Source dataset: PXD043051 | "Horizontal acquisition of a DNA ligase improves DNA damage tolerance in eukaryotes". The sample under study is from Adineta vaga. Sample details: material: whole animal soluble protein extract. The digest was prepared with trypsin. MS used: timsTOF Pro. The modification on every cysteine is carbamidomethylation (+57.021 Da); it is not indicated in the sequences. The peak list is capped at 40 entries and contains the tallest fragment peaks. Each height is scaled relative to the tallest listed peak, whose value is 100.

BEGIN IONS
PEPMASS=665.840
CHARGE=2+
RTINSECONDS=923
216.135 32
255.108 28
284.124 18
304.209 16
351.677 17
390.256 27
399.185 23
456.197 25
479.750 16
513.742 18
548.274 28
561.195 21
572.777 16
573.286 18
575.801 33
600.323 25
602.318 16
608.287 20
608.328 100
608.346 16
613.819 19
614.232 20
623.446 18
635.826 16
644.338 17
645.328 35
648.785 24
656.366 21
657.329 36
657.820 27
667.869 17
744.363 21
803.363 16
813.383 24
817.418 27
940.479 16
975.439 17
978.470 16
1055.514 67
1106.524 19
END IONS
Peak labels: b_2-NH3 = 255.11, y_10++ = 608.33, prec-NH3++ = 657.33, b_7 = 813.38, y_7 = 817.42, b_9 = 1055.51
First choice: DRIEGNQLETR (confidence 0.90)
PTMs: none; Elemental formula: C53H91N19O21; Cleavages seen: 4 of 10; Order taken from the database: R2-E4, G5-Q7, L8-E9, T10-R11